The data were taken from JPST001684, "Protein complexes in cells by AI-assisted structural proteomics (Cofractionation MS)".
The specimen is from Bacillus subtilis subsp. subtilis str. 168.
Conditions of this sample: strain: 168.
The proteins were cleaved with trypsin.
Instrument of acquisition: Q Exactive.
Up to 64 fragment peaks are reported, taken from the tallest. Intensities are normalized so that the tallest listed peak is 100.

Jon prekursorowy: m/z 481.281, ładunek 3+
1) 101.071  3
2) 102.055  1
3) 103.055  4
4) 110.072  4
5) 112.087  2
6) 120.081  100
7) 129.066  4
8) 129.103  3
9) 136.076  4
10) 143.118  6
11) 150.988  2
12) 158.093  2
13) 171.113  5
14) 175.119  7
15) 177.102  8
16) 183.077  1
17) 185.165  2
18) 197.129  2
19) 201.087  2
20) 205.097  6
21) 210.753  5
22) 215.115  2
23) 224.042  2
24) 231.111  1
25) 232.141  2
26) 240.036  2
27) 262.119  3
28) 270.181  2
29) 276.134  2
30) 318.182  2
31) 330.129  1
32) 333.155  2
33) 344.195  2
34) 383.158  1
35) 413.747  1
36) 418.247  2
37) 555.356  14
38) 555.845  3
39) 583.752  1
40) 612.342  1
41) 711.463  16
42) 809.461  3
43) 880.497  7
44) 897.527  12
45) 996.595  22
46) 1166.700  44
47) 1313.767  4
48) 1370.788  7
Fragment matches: y1 = 175.119, y2 = 232.141, y5 = 555.356, y6 = 711.463, y7(2+) = 413.747, y8 = 897.527, y9 = 996.595, y11 = 1166.700, y12 = 1313.767, y13 = 1370.788, b2 = 129.066, b3 = 276.134, b4 = 333.155, y1-NH3 = 158.093, y2-NH3 = 215.115, y7-NH3 = 809.461, y8-NH3 = 880.497, a2 = 101.071, int(GL-CO) = 143.118, int(GL) = 171.113, int(GF-CO) = 177.102, int(GF) = 205.097, int(GFG) = 262.119, int(GLV) = 270.181, int(FGL) = 318.182, immonium R-NH3 = 112.087, immonium F = 120.081
Peptide matches:
* AGFGLVADRPLIGR (confident, 99%)
Elemental formula: C65H108N20O17
Calculated mass: 1440.8201 Da
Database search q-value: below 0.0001
Stretches of unproven order: P10-I12